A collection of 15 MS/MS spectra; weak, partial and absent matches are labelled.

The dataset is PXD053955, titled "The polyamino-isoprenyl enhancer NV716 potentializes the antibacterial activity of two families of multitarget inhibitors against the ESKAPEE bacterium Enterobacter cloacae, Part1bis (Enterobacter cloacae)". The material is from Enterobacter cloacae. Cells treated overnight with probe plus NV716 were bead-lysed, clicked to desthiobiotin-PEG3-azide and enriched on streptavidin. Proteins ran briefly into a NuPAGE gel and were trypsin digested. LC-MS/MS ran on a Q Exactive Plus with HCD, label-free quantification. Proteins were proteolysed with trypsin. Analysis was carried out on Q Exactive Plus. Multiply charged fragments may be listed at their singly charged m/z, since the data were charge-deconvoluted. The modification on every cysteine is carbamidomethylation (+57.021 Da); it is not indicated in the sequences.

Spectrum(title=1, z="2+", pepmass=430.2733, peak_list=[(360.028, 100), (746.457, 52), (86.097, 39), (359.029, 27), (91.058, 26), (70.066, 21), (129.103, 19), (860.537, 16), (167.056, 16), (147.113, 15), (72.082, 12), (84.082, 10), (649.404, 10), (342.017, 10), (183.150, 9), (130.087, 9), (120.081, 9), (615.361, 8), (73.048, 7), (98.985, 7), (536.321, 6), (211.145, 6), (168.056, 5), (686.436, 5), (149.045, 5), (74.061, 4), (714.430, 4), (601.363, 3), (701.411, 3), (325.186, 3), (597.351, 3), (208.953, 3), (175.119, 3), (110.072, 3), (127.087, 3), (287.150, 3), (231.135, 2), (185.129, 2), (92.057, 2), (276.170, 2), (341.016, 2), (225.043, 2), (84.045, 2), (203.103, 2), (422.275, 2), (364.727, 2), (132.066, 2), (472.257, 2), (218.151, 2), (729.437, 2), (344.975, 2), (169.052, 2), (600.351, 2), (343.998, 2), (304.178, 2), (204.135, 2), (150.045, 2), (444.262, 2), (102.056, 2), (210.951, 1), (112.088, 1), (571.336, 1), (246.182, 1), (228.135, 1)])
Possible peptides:
1. LPLNFKK | 0.80
Peak labels: Imm-P = 70.066, Imm-K-NH3 = 84.082, Imm-L/I = 86.097, Imm-F = 120.081, y1-H2O = 129.103, y1-NH3 = 130.087, y1 = 147.113, a2 = 183.150, b2 = 211.145, internal PLN = 325.186, y3 = 422.275, internal PLNF = 472.257, y4 = 536.321, internal PLNFK = 600.351, y5 = 649.404, y6-NH3 = 729.437, y6 = 746.457

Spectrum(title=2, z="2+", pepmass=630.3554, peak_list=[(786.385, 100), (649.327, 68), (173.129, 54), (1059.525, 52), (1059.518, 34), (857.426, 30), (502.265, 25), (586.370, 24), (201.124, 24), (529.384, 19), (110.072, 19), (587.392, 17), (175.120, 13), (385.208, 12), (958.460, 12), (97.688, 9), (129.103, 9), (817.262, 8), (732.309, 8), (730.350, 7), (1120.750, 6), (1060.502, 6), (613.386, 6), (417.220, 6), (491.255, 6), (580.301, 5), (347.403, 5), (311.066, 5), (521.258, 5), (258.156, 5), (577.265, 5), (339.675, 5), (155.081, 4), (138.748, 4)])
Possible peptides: not identified

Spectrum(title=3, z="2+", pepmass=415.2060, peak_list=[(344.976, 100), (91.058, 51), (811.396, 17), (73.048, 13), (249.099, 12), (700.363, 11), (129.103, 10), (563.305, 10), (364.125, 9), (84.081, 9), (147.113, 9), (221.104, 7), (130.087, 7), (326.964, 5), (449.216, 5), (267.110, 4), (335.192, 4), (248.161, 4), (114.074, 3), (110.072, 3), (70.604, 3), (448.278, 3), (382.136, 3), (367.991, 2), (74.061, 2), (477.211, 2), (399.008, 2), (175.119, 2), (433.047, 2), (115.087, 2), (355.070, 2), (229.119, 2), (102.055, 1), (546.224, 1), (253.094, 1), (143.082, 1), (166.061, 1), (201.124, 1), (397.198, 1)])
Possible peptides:
1. EHDISTK | 0.98
Peak labels: Imm-T = 74.061, Imm-K-NH3 = 84.081, a1 = 102.055, Imm-H = 110.072, y1-H2O = 129.103, y1-NH3 = 130.087, y1 = 147.113, y2 = 248.161, b2-H2O = 249.099, b2 = 267.110, y3 = 335.192, b3-H2O = 364.125, b3 = 382.136, y4 = 448.278, b4-H2O = 477.211, y5 = 563.305, y6 = 700.363

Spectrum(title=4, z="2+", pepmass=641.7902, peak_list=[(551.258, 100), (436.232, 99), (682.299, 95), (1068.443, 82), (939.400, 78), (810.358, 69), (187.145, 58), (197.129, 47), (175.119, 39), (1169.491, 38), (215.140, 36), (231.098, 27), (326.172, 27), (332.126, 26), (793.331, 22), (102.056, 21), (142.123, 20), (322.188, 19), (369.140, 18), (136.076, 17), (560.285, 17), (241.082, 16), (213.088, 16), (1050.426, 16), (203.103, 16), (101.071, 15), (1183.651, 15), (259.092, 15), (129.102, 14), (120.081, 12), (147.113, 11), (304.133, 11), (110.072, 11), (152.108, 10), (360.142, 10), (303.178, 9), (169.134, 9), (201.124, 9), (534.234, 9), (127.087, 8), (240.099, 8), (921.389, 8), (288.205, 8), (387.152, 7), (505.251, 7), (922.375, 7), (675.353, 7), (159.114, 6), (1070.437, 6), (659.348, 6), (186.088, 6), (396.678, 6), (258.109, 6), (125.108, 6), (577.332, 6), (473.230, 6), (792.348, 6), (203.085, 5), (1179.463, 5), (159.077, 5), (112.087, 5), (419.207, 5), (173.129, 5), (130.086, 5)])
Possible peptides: no peptide assigned

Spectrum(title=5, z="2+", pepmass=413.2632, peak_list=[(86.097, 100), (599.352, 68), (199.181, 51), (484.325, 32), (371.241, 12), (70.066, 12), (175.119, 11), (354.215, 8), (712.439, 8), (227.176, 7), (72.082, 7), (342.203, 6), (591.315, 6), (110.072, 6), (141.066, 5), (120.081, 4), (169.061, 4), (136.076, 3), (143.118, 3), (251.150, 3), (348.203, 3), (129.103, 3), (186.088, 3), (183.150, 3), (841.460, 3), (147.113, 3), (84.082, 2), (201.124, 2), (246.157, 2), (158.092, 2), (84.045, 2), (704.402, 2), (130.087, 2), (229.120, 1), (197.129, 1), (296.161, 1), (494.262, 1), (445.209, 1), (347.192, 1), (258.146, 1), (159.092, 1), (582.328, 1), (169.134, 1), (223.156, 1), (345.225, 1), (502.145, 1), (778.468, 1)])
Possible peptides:
1. LIDLPVR | 0.85
Peak labels: Imm-P = 70.066, Imm-V = 72.082, Imm-L/I = 86.097, y1-NH3 = 158.092, internal PV-CO = 169.134, y1 = 175.119, internal PV = 197.129, a2 = 199.181, internal ID-CO = 201.124, b2 = 227.176, internal ID = 229.120, b3 = 342.203, y3-NH3 = 354.215, y3 = 371.241, y4 = 484.325, y5-NH3 = 582.328, y5 = 599.352, y6 = 712.439

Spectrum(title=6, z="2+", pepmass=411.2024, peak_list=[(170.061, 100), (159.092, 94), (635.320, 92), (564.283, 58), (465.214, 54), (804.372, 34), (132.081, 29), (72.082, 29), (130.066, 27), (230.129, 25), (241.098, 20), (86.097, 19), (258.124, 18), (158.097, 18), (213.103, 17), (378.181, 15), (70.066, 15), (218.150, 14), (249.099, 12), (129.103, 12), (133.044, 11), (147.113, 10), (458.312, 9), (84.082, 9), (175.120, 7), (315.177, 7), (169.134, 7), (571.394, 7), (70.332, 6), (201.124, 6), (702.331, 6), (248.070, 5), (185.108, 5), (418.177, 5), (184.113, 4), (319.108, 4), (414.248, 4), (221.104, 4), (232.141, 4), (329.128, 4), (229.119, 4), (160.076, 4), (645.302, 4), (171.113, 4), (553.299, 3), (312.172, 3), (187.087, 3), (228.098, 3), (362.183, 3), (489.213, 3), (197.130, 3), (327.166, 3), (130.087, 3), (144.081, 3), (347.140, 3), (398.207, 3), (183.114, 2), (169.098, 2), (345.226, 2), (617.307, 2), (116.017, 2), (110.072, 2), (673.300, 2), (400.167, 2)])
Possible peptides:
1. WAVSCAK | 0.98
Peak labels: Imm-V = 72.082, Imm-K-NH3 = 84.082, y1-H2O = 129.103, y1-NH3 = 130.087, Imm-C(cam) = 133.044, y1 = 147.113, Imm-W = 159.092, internal AV = 171.113, y2-NH3 = 201.124, y2 = 218.150, a2 = 230.129, internal SC = 248.070, b2 = 258.124, internal SCA = 319.108, internal VSC-H2O = 329.128, internal VSC = 347.140, y3 = 378.181, internal AVSC = 418.177, y4 = 465.214, y5 = 564.283, y6-H2O = 617.307, y6 = 635.320

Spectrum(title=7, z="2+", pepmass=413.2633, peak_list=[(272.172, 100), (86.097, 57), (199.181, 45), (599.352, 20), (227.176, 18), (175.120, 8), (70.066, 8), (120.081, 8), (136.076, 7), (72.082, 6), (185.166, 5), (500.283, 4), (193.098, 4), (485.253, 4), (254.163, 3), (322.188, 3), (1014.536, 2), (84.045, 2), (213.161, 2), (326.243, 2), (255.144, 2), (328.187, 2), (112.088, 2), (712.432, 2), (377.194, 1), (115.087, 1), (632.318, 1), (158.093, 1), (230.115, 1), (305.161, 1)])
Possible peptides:
1. LIVIDPR | 0.80
Peak labels: Imm-P = 70.066, Imm-V = 72.082, Imm-L/I = 86.097, Imm-R-NH3 = 112.088, y1-NH3 = 158.093, y1 = 175.120, internal IV-CO = 185.166, a2 = 199.181, internal IV = 213.161, b2 = 227.176, y2-H2O = 254.163, y2-NH3 = 255.144, y2 = 272.172, b3 = 326.243, internal VID = 328.187, y4 = 500.283, y5 = 599.352, y6 = 712.432

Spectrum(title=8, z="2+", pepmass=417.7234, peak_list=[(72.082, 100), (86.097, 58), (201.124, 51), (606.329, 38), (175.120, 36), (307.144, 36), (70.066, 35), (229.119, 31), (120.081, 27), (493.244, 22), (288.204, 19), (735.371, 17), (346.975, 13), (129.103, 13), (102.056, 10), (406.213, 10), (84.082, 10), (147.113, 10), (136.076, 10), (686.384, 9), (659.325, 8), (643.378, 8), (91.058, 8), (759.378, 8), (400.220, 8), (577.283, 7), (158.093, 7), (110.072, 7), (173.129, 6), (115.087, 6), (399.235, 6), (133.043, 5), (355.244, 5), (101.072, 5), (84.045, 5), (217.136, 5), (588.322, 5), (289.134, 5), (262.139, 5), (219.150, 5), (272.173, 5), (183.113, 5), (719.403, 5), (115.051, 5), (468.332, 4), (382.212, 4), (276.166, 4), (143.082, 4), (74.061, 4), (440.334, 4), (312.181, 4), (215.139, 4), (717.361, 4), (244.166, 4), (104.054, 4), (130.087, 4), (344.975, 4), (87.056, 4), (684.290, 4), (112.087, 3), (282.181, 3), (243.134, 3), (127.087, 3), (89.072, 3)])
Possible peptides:
1. VELSVCK | 0.98
Peak labels: Imm-V = 72.082, Imm-E-H2O = 84.045, Imm-K-NH3 = 84.082, Imm-L/I = 86.097, Imm-E = 102.056, y1-H2O = 129.103, y1-NH3 = 130.087, Imm-C(cam) = 133.043, y1 = 147.113, a2 = 201.124, internal EL-CO = 215.139, b2 = 229.119, internal EL = 243.134, y2-H2O = 289.134, y2 = 307.144, y3 = 406.213, y4 = 493.244, y5-H2O = 588.322, y5 = 606.329, y6-H2O = 717.361, y6 = 735.371

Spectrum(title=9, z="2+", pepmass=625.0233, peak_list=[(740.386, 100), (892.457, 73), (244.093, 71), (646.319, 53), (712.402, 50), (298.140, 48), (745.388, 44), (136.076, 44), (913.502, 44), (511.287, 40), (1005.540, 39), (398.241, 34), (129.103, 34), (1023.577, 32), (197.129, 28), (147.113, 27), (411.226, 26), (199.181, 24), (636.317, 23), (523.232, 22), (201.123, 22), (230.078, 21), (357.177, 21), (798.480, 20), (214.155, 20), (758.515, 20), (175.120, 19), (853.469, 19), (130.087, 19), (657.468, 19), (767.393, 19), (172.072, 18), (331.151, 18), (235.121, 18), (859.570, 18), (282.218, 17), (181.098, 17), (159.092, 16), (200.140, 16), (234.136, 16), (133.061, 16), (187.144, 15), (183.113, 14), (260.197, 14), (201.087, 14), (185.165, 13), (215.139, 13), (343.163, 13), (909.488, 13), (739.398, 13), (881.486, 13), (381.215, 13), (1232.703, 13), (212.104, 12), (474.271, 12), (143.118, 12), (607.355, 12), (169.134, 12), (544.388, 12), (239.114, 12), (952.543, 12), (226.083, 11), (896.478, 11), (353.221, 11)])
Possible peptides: unidentified

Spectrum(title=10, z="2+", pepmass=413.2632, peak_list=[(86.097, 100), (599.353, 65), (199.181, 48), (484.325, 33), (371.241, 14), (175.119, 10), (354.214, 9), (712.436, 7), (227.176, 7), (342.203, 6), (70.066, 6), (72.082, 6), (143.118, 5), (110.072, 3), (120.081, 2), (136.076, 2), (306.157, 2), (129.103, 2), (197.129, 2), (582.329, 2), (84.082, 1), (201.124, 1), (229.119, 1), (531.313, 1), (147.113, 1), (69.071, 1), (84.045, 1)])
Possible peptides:
1. LIDLPVR | 0.80
Peak labels: Imm-P = 70.066, Imm-V = 72.082, Imm-L/I = 86.097, y1 = 175.119, internal PV = 197.129, a2 = 199.181, internal ID-CO = 201.124, b2 = 227.176, internal ID = 229.119, b3 = 342.203, y3-NH3 = 354.214, y3 = 371.241, y4 = 484.325, y5-NH3 = 582.329, y5 = 599.353, y6 = 712.436

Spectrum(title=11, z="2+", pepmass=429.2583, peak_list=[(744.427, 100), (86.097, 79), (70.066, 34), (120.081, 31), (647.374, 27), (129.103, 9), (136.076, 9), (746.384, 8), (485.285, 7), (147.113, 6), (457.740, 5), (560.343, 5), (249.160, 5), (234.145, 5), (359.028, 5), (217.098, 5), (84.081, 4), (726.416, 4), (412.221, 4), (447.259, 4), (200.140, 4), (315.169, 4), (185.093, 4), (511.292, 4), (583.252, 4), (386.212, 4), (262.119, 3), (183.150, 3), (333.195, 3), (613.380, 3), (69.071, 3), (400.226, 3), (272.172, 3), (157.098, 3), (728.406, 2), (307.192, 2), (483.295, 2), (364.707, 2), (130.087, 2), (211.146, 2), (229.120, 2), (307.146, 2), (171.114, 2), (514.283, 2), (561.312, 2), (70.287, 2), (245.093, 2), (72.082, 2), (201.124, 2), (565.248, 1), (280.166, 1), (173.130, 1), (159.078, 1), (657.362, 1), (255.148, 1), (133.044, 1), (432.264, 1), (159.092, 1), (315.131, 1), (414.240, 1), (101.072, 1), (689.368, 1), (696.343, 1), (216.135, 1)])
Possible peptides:
1. IPSINVSK | 0.95
Peak labels: Imm-P = 70.066, Imm-V = 72.082, Imm-K-NH3 = 84.081, Imm-L/I = 86.097, y1-H2O = 129.103, y1-NH3 = 130.087, y1 = 147.113, internal PS-CO = 157.098, internal SI-CO = 173.130, a2 = 183.150, internal PS = 185.093, internal SI = 201.124, b2 = 211.146, y2-H2O = 216.135, y2 = 234.145, b3-H2O = 280.166, internal SIN = 315.169, internal PSIN = 412.221, y4 = 447.259, internal PSINV = 511.292, y5 = 560.343, y6 = 647.374, y7-H2O = 726.416, y7 = 744.427

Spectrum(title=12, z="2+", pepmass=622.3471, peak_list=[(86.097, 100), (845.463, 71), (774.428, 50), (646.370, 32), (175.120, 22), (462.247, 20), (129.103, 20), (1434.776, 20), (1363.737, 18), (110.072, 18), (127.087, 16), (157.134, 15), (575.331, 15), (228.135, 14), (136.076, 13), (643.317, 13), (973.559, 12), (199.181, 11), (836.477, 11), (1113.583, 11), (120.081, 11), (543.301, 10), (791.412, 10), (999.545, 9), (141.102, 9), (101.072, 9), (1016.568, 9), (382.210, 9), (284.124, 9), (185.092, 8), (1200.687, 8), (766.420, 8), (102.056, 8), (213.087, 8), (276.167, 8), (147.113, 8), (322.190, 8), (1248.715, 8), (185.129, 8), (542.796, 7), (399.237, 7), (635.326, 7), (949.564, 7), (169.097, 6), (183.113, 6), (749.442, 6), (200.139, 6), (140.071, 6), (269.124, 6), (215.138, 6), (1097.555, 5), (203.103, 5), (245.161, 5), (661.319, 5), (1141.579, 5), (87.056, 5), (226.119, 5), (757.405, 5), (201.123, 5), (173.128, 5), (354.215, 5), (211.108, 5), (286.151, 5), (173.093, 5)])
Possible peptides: unidentified

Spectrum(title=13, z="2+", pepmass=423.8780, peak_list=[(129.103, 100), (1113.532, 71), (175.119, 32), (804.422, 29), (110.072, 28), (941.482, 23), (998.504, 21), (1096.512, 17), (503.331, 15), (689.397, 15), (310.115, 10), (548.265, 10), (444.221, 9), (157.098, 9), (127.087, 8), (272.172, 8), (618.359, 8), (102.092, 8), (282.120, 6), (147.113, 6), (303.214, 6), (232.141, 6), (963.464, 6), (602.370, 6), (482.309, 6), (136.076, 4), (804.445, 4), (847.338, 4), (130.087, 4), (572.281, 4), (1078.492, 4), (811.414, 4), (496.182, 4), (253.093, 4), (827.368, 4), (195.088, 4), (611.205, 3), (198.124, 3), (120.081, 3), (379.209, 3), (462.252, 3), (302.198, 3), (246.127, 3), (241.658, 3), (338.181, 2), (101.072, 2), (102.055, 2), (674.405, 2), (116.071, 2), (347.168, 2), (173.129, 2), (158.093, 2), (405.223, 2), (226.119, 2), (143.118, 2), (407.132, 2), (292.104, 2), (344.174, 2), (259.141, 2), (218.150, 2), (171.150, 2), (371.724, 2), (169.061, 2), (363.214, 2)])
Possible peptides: no confident match

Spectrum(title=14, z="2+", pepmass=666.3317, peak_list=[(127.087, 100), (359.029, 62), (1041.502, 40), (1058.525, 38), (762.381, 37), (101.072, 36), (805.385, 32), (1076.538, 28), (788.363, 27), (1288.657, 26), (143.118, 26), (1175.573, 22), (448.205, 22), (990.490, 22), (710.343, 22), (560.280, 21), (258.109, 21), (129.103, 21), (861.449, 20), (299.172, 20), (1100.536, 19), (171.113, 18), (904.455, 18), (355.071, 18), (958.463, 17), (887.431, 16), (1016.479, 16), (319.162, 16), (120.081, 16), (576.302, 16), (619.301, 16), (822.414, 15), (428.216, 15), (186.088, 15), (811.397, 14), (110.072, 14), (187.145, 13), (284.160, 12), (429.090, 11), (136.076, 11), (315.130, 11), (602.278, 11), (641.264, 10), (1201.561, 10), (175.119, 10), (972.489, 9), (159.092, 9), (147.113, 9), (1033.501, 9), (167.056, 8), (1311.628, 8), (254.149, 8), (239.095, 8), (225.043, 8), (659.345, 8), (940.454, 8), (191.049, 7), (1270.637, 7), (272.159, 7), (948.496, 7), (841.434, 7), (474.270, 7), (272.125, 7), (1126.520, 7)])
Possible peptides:
1. GQLEVTWNEAGK | 0.70
Peak labels: Imm-Q = 101.072, y1-H2O = 129.103, y1 = 147.113, Imm-W = 159.092, b2 = 186.088, b3 = 299.172, b4 = 428.216, y7-NH3 = 788.363, y7 = 805.385, y8-NH3 = 887.431, y8 = 904.455, y9-NH3 = 1016.479, y9 = 1033.501

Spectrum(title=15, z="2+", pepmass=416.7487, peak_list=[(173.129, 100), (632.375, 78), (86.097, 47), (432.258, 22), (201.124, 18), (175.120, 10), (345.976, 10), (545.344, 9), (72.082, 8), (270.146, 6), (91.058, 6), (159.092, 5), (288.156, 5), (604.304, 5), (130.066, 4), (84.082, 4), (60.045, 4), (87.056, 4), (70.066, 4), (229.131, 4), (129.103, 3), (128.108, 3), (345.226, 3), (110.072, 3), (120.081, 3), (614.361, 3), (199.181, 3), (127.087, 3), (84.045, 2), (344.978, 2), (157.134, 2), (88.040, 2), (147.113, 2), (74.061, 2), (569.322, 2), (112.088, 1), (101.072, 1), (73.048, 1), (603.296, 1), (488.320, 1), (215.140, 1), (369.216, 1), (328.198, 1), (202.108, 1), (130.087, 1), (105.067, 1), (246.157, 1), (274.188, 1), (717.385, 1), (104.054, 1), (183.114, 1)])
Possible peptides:
1. SISISVAR | 0.95
Peak labels: a1 = 60.045, Imm-V = 72.082, Imm-L/I = 86.097, Imm-R-NH3 = 112.088, a2 = 173.129, y1 = 175.120, b2-H2O = 183.114, b2 = 201.124, y2-NH3 = 229.131, y2 = 246.157, b3-H2O = 270.146, b3 = 288.156, y3-NH3 = 328.198, y3 = 345.226, y4 = 432.258, y5 = 545.344, y6-H2O = 614.361, y6 = 632.375